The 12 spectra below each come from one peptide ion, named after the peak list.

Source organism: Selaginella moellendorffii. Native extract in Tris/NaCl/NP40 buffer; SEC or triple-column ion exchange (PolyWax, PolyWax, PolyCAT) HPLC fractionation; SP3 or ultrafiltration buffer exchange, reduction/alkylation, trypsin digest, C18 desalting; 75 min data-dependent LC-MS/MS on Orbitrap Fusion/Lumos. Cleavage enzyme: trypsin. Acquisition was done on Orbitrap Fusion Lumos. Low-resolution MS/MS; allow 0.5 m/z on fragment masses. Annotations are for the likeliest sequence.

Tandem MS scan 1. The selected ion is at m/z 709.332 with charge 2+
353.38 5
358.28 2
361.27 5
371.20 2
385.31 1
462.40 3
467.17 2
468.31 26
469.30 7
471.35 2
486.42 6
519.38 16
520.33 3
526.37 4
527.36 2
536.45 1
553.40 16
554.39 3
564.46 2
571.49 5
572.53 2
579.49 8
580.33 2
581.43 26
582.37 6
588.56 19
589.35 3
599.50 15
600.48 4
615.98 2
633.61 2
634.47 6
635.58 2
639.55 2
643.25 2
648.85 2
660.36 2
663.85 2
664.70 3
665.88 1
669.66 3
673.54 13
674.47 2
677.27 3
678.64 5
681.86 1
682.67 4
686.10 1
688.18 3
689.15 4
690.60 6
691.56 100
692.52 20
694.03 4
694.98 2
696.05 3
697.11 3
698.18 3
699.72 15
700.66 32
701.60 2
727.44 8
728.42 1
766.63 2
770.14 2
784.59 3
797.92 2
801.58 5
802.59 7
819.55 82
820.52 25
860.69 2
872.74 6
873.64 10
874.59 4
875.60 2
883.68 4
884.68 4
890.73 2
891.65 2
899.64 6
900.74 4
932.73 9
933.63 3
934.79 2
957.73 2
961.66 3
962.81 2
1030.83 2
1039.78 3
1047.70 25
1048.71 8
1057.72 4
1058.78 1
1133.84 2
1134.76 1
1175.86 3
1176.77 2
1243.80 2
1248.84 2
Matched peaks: b_3-H2O at 353.38, y_3 at 361.27, y_4 at 462.40, b_4-H2O at 468.31, b_4 at 486.42, y_5 at 519.38, y_5 13C at 520.33, a_5 at 571.49, b_5-H2O at 581.43, y_11^2+ at 588.56, b_5 at 599.50, b_5 13C at 600.48, y_6 at 634.47, y_6 13C at 635.58, y_7-H2O at 673.54, y_7 at 691.56, y_7 13C at 692.52, p-H2O^2+ at 700.66, b_6 at 727.44, b_6 13C at 728.42, b_7-H2O at 766.63, b_7 at 784.59, y_8-H2O at 801.58, y_8-NH3 at 802.59, y_8 at 819.55, y_8 13C at 820.52, b_8 at 899.64, b_8 13C at 900.74, y_9 at 932.73, y_9 13C at 933.63, y_10 at 1047.70, y_10 13C at 1048.71, b_10 at 1057.72, b_10 13C at 1058.78
Putative peptide: ELQDIQGDGTGER (prob. 0.99)

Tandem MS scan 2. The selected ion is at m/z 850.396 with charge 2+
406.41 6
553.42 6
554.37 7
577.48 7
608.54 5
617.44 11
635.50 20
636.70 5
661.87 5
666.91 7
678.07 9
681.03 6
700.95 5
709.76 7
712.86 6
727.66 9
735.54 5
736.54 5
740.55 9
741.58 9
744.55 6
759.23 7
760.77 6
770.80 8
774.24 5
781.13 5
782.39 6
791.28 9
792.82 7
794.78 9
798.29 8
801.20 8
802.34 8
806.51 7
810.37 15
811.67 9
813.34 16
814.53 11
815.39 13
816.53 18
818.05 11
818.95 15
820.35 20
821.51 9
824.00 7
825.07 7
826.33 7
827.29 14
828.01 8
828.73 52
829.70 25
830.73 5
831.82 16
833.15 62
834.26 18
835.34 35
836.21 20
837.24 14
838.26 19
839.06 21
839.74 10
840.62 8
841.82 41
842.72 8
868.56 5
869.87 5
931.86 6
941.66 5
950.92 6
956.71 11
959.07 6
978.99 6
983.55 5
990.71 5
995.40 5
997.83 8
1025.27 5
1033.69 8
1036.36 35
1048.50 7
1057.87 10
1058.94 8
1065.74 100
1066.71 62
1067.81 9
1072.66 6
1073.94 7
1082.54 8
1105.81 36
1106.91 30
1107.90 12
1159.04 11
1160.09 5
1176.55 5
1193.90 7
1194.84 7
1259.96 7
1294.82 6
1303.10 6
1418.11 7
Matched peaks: b_3 at 406.41, y_5 at 577.48, b_5-H2O at 617.44, b_5 at 635.50, b_5 13C at 636.70, y_6 at 740.55, y_7 at 839.74, p-H2O^2+ at 841.82, y_9 at 1065.74, y_9 13C at 1066.71, b_9-H2O at 1105.81, b_9-H2O 13C at 1106.91, y_11 at 1294.82
Putative peptide: LYETQPEVYGDTER (prob. 0.90)
Organism: Selaginella moellendorffii

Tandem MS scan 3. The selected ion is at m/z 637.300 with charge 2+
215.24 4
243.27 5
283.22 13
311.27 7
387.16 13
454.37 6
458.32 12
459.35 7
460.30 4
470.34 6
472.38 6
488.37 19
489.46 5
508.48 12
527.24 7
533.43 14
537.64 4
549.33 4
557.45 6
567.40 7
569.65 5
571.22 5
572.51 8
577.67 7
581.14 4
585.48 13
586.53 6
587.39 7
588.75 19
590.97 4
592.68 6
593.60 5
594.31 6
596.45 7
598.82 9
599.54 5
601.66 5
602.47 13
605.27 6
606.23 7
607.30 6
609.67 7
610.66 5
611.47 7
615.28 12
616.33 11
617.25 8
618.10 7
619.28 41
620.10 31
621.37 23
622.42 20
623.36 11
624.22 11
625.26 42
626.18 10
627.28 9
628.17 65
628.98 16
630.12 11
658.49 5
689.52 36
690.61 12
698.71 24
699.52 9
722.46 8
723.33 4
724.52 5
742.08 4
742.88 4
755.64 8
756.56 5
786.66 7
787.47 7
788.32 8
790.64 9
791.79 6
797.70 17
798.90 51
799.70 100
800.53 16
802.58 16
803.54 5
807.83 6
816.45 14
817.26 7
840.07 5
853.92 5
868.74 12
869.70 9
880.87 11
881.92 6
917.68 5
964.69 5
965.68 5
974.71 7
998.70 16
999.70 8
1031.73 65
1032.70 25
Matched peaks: a_2 at 215.24, b_2 at 243.27, b_5-H2O at 454.37, b_5 at 472.38, y_4 at 488.37, y_4 13C at 489.46, a_6 at 557.45, b_6-H2O at 567.40, b_6 at 585.48, b_6 13C at 586.53, y_5 at 602.47, p-H2O^2+ at 628.17, y_6 at 689.52, y_6 13C at 690.61, b_8 at 786.66, y_7 at 802.58, y_7 13C at 803.54, y_8 at 917.68, b_10 at 998.70, b_10 13C at 999.70, y_10 at 1031.73, y_10 13C at 1032.70
Putative peptide: LEGGDISNPDEK (prob. 0.99)
Organism: Selaginella moellendorffii

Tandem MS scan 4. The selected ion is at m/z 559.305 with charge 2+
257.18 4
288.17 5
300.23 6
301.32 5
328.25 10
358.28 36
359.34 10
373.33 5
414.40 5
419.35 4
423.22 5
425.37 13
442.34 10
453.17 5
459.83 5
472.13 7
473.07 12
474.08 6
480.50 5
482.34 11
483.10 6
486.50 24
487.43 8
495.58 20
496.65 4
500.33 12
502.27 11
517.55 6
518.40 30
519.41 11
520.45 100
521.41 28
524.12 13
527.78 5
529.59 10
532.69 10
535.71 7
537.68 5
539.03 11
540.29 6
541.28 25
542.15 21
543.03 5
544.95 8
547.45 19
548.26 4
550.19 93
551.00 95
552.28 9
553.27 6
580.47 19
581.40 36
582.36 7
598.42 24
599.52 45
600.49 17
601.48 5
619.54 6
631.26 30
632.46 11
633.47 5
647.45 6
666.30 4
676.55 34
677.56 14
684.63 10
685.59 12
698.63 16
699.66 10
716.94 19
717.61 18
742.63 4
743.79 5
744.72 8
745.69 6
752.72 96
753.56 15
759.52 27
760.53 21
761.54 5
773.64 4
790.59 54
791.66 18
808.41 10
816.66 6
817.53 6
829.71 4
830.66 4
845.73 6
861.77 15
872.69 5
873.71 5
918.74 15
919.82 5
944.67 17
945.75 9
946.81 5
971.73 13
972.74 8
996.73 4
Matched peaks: b_4 at 257.18, a_5 at 300.23, b_5 at 328.25, b_6-NH3 at 425.37, b_6 at 442.34, b_7-NH3 at 482.34, y_10^2+ at 495.58, y_4 at 520.45, y_4 13C at 521.41, y_11^2+ at 524.12, p-H2O^2+ at 550.19, b_8-H2O at 580.47, b_8-NH3 at 581.40, b_8-NH3 13C at 582.36, b_8 at 598.42, y_5 at 619.54, y_6 at 676.55, y_6 13C at 677.56, y_7 at 790.59, y_7 13C at 791.66, b_10 at 808.41, y_8 at 861.77, y_9 at 918.74, y_9 13C at 919.82, b_11 at 971.73
Putative peptide: AGAGANGVPLYK (prob. 0.99)

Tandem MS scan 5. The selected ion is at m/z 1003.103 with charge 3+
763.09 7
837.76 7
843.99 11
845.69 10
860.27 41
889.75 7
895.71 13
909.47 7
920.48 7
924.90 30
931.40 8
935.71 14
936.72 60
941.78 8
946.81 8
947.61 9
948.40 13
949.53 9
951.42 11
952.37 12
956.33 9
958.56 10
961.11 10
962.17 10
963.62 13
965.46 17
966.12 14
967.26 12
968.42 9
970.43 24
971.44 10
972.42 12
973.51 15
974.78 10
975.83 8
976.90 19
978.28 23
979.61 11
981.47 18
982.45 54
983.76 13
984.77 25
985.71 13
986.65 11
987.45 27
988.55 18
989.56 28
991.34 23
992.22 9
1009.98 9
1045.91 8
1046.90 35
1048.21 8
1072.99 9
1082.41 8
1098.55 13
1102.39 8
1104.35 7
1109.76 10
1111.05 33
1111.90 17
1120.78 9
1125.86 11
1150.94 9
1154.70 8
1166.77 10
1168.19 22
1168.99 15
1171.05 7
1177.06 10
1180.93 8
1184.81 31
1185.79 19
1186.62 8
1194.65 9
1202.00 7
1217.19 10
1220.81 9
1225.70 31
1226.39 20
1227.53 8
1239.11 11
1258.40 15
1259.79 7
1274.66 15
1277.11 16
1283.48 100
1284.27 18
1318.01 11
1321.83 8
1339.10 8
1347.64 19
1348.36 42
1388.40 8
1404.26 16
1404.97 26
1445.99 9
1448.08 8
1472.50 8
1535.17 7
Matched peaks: y_15^2+ at 860.27, y_24^3+ at 936.72, y_8 at 981.47, y_18^2+ at 1046.90, y_19^2+ at 1111.05, y_20^2+ at 1168.19, b_21^2+ at 1184.81, y_21^2+ at 1225.70, y_22^2+ at 1283.48, y_23^2+ at 1347.64, y_24^2+ at 1404.26
Putative peptide: LSLEDDNEEDEGGDNHQEQLTTVYEK (prob. 0.99)
Organism: Selaginella moellendorffii

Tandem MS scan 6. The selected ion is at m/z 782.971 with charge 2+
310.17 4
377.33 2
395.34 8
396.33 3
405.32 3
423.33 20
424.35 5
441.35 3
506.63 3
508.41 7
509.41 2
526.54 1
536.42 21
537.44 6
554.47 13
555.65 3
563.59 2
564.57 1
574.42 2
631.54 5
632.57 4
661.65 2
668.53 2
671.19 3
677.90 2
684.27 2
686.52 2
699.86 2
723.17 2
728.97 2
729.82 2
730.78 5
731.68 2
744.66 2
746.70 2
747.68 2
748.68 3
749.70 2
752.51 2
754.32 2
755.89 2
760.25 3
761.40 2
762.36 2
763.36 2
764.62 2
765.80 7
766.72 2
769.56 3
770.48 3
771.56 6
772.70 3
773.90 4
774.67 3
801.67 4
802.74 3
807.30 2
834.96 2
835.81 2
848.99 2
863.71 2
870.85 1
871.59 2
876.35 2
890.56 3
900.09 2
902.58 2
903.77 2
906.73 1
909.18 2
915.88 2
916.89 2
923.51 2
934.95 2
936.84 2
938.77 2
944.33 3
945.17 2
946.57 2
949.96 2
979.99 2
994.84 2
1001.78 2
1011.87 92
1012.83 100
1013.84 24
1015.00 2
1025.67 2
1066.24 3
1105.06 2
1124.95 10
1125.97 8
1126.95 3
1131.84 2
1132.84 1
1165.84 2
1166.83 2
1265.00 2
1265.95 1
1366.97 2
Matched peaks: b_3-H2O at 310.17, b_4-H2O at 423.33, b_4-H2O 13C at 424.35, b_4 at 441.35, y_10^2+ at 506.63, b_5-H2O at 536.42, b_5-H2O 13C at 537.44, b_5 at 554.47, b_5 13C at 555.65, y_6 at 631.54, y_7 at 730.78, y_7 13C at 731.68, b_7-H2O at 746.70, y_8 at 801.67, y_10 at 1011.87, y_11 at 1124.95, y_11 13C at 1125.97
Putative peptide: EPTLIPLAVGLLNSK (prob. 0.99)

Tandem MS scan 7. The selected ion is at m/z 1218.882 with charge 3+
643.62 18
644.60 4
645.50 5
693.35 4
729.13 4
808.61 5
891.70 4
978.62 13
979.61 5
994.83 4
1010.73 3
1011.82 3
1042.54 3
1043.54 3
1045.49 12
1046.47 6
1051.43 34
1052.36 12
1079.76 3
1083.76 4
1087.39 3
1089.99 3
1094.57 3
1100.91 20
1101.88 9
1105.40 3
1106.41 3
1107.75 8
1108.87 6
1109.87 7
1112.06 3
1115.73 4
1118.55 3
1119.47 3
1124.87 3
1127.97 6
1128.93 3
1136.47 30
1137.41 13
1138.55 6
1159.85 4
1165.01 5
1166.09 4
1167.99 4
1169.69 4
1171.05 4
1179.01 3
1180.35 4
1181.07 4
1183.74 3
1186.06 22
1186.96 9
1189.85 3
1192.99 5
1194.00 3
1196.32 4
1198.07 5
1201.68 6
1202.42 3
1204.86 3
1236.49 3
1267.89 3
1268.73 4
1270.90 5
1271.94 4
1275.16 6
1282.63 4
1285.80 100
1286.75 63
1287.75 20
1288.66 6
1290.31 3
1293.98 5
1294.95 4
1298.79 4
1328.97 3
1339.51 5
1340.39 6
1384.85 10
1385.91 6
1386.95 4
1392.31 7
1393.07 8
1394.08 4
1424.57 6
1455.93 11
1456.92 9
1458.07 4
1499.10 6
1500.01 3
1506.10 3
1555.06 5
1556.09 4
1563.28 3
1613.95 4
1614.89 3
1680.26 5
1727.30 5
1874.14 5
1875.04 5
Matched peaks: y_11^2+ at 643.62, b_5 at 645.50, b_6 at 808.61, y_16^2+ at 891.70, b_8 at 978.62, b_8 13C at 979.61, b_17^2+ at 1051.43, b_18^2+ at 1100.91, b_9 at 1107.75, b_9 13C at 1108.87, b_19^2+ at 1136.47, b_20^2+ at 1186.06, y_11-NH3 at 1268.73, b_10 at 1270.90, b_10 13C at 1271.94, y_11 at 1285.80, y_11 13C at 1286.75, y_23^2+ at 1339.51, y_12 at 1384.85, y_25^2+ at 1424.57, y_13 at 1455.93, y_13 13C at 1456.92, y_26^2+ at 1506.10, b_13 at 1613.95, b_13 13C at 1614.89, b_15 at 1874.14, b_15 13C at 1875.04
Putative peptide: WDEDVYGLEYDLDLFNIVAVPDFNM(ox)GAM(ox)ENK (prob. 0.90)

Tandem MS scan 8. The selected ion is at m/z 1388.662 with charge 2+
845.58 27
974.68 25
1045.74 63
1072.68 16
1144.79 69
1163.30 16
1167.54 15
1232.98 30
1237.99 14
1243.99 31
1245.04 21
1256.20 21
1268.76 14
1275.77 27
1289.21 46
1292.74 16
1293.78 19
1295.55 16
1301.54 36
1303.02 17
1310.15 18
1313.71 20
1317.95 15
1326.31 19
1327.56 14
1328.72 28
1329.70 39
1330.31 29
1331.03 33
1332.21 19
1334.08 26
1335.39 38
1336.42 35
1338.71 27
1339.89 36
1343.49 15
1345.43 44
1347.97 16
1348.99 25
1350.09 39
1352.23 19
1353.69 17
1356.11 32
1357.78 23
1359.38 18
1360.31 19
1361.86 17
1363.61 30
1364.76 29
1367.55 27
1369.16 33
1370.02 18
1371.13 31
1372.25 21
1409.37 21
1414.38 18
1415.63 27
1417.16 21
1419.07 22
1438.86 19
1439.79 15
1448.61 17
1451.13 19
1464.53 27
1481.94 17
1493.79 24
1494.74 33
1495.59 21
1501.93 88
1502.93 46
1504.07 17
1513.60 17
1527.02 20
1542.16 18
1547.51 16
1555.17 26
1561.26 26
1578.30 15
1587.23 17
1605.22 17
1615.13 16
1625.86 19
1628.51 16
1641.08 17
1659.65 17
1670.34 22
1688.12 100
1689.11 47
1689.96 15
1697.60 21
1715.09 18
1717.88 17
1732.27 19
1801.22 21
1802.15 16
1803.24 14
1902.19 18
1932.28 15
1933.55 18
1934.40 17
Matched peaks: y_7 at 845.58, y_8 at 974.68, y_9 at 1045.74, b_11-NH3 at 1072.68, y_10 at 1144.79, y_22^2+ at 1232.98, y_11 at 1243.99, y_11 13C at 1245.04, b_12 at 1275.77, y_12 at 1331.03, y_12 13C at 1332.21, y_14 at 1501.93, y_14 13C at 1502.93, b_16-H2O at 1615.13, y_15 at 1688.12, y_15 13C at 1689.11, b_17-NH3 at 1715.09, b_17 at 1732.27, y_16 at 1801.22, y_16 13C at 1802.15, y_17 at 1902.19, b_19 at 1932.28
Putative peptide: VGGVIGYDNTLWNGSVVAEEDEPMPK (prob. 0.99)

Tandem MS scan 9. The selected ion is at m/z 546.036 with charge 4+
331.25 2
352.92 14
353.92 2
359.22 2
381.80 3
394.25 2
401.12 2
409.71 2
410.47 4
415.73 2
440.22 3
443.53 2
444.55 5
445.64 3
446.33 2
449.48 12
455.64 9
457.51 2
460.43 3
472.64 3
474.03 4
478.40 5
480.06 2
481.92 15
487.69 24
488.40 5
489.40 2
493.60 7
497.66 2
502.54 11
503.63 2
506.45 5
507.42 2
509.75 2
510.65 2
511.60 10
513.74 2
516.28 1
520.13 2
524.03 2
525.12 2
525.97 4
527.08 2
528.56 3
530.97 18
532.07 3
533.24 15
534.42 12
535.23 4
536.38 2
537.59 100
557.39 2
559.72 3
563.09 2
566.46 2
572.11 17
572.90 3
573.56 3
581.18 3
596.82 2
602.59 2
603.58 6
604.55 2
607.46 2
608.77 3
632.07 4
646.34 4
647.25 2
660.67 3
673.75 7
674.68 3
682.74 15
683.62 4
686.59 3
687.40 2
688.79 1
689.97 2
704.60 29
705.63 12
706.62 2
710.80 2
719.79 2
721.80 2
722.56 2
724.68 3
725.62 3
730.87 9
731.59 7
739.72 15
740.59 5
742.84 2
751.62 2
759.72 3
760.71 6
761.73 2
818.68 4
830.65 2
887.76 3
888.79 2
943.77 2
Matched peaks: y_6^2+ at 352.92, b_13^3+ at 455.64, y_4 at 506.45, y_4 13C at 507.42, b_9^2+ at 511.60, y_11-H2O^2+ at 572.11, y_5 at 607.46, b_13^2+ at 682.74, y_6 at 704.60, y_6 13C at 705.63, b_14^2+ at 739.72, y_7 at 818.68
Putative peptide: HQLHSIASFPSGTNPTFLAR (prob. 0.99)
Organism: Selaginella moellendorffii

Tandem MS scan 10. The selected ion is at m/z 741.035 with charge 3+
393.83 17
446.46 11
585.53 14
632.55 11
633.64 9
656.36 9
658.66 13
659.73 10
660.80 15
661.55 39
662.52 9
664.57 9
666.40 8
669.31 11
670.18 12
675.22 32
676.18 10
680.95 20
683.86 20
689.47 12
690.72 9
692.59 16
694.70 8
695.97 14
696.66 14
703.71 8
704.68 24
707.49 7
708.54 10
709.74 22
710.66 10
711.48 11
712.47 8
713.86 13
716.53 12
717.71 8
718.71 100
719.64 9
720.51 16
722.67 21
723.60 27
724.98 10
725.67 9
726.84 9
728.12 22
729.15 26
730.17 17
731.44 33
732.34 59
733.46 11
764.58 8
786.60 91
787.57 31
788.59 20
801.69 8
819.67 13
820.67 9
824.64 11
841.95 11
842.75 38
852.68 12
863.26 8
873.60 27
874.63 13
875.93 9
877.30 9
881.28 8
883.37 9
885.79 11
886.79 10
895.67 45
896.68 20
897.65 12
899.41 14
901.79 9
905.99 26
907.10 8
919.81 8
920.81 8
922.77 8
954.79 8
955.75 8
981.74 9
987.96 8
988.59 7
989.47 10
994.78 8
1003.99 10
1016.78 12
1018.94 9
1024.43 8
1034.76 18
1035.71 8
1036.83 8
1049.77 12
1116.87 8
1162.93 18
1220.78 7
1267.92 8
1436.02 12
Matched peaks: b_11^2+ at 675.22, y_5 at 689.47, b_12^2+ at 718.71, a_7 at 764.58, y_6 at 786.60, y_6 13C at 787.57, y_7 at 873.60, y_7 13C at 874.63, b_9-H2O at 1016.78, b_17^2+ at 1024.43, b_9 at 1034.76, b_9 13C at 1035.71
Putative peptide: AIDILHEIEQWSPEEQQR (prob. 0.98)

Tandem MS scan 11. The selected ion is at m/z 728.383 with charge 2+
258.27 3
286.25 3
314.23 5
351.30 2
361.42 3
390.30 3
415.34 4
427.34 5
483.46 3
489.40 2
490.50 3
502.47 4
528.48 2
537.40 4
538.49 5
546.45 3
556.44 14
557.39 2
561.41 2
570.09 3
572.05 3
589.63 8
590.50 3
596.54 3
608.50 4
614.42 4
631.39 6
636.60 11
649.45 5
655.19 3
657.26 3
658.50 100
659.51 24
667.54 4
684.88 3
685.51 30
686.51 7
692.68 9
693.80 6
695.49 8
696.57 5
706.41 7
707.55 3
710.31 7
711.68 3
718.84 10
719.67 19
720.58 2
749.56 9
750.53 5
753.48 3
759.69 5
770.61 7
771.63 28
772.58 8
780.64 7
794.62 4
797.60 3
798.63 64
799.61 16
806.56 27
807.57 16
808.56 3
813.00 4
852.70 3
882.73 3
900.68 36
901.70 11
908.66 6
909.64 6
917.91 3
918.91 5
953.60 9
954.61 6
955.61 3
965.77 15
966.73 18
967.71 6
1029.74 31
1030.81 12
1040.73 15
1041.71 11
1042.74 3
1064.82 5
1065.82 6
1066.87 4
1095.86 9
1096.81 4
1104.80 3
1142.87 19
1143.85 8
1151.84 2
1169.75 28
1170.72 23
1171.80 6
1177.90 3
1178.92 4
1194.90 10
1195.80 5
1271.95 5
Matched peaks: y_3 at 361.42, y_4 at 490.50, a_5 at 528.48, b_5-H2O at 538.49, b_5 at 556.44, b_5 13C at 557.39, y_5 at 561.41, y_11^2+ at 636.60, y_6 at 658.50, y_6 13C at 659.51, b_6-H2O at 667.54, b_6 at 685.51, b_6 13C at 686.51, p-H2O^2+ at 719.67, a_7 at 770.61, y_7 at 771.63, y_7 13C at 772.58, b_7-H2O at 780.64, b_7 at 798.63, b_7 13C at 799.61, y_8-H2O at 882.73, y_8 at 900.68, y_8 13C at 901.70, b_9 at 966.73, b_9 13C at 967.71, y_9 at 1029.74, y_9 13C at 1030.81, b_10 at 1095.86, b_10 13C at 1096.81, y_10 at 1142.87, y_10 13C at 1143.85, b_11 at 1194.90, b_11 13C at 1195.80
Putative peptide: ALELEEIPAEVDK (prob. 0.99)

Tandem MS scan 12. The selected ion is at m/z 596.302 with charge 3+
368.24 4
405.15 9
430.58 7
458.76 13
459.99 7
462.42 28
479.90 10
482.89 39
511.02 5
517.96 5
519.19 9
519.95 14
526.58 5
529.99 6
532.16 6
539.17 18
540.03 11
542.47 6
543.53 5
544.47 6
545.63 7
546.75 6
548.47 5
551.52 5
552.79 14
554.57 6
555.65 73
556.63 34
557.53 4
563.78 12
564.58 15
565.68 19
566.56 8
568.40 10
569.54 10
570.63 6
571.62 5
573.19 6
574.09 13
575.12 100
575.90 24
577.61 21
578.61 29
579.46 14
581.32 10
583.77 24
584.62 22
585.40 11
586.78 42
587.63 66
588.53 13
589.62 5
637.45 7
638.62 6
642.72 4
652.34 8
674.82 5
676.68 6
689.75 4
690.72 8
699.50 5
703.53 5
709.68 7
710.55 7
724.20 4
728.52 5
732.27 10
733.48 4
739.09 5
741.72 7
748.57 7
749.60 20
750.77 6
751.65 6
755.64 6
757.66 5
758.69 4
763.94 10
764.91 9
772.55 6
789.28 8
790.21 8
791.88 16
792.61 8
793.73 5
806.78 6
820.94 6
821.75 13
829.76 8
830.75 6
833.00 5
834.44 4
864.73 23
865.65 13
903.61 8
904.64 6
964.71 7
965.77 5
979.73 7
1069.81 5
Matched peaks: y_6^2+ at 405.15, y_7^2+ at 462.42, y_8^2+ at 519.95, y_4 at 555.65, y_4 13C at 556.63, b_10^2+ or y_9-H2O^2+ at 568.40, b_5 or y_9^2+ at 577.61, y_5 at 652.34, b_12^2+ at 690.72, b_7 at 749.60, b_7 13C at 750.77, b_13^2+ at 763.94, b_8 at 864.73, b_8 13C at 865.65, b_9 at 979.73
Putative peptide: RLPPIGDDDRPFM(ox)NK (prob. 0.99)
Organism: Selaginella moellendorffii